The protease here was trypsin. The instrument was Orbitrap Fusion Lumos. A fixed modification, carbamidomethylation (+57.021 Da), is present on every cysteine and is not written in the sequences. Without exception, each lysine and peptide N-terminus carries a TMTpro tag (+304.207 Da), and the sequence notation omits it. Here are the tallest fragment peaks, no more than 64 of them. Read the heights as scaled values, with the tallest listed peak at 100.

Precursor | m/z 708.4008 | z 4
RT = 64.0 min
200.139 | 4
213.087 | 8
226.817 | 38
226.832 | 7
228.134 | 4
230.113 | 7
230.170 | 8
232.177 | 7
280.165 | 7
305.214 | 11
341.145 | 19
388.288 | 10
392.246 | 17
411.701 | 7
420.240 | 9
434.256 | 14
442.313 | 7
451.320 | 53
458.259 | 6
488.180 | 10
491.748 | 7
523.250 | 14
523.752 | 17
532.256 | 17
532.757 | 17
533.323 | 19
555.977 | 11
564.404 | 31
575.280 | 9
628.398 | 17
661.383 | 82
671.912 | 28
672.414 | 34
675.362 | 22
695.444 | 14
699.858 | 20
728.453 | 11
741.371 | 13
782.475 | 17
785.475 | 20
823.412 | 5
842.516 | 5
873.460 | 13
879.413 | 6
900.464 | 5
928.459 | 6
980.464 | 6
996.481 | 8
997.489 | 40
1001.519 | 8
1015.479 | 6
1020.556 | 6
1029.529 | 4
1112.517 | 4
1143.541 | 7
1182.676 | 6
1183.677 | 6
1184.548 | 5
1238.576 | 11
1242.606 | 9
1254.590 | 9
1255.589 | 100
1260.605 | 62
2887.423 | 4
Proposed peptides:
1. EVQPDQM[Oxidation]INISGSLDKK, probability 0.99
PTMs: oxidation on M7
Chemical formula: C104[13C]21H211N25[15N]6O39S
Calculated mass: 2829.5728 Da
Precursor error: +0.5 ppm
Share of listed intensity explained: 34%
Residues the ladder does not order: P4-D5, M7-I8, G12-D15
Assignments:
305.214 → whole tag
341.145 → QPD internal
434.256 → b1
442.313 → y2²⁺
451.320 → y1
488.180 → PDQM[Oxidation] internal
533.323 → b2
628.398 → y6²⁺
661.383 → b3
671.912 → y7²⁺
672.414 → y7²⁺ 13C
728.453 → y8²⁺
785.475 → y9²⁺
873.460 → b5
1001.519 → b6
Probably mixed in: SPADM[Oxidation]GTTMQSMLK [z=3] - y2 564.404, b4 675.362, y3 695.444, y4 782.475, b6 879.413, b7 980.464